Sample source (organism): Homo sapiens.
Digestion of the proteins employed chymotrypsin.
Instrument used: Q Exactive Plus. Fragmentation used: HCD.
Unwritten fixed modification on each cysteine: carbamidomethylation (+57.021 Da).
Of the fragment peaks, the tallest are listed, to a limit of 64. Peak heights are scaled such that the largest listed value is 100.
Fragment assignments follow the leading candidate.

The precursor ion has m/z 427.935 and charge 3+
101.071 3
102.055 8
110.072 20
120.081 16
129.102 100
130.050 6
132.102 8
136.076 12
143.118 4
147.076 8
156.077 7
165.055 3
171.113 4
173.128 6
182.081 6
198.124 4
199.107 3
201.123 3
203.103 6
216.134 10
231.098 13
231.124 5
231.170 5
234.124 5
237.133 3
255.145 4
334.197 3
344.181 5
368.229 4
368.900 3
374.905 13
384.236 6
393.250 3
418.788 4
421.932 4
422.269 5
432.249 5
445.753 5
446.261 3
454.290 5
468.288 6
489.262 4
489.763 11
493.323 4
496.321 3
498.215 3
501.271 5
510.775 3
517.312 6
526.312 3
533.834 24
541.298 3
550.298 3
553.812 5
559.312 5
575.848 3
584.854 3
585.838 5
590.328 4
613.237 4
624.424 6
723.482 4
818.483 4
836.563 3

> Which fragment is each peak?
102.055 is E immonium, 110.072 is H immonium, 132.102 is y1, 198.124 is b2-H2O, 199.107 is b2-NH3, 216.134 is b2, 231.170 is y2, 344.181 is int TEL, 368.229 is y3, 418.788 is y7^2, 421.932 is prec-H2O^3, 422.269 is prec-H2O^3 13C, 493.323 is int VKKH, 496.321 is y4, 517.312 is b9-H2O^2, 526.312 is b9^2, 533.834 is y9^2, 541.298 is b5-H2O, 559.312 is b5, 575.848 is b10^2, 624.424 is y5, 723.482 is y6, 836.563 is y7

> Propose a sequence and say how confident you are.
1. SKTELVKKHVL (secure, 99%)

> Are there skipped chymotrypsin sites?
Missed cleavages: 1; C-terminal to L5.

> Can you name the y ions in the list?
y1, y2, y3, y4, y5, y6, y7 and y9.